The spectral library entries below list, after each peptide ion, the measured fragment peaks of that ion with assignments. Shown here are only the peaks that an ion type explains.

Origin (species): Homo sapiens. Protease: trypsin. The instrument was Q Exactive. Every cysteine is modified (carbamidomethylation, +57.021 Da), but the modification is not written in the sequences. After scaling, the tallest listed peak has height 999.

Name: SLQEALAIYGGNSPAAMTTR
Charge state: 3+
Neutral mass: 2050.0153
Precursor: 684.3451
# Peak m/z  I  assignment
747.380  999  y7
1062.501  497  y11
1225.562  443  y12
834.413  260  y8
650.330  183  y6
249.160  123  int IY-CO
579.296  108  y5
136.076  90  immonium Y
511.253  89  b5-H2O
713.384  82  b7
508.254  79  y4
374.195  61  y7++
277.153  52  int IY
173.128  30  a2
377.214  23  y3
201.124  18  b2
258.108  17  int QE
392.156  15  int YGGN
314.170  10  int EAL
//
ID confidence: 99%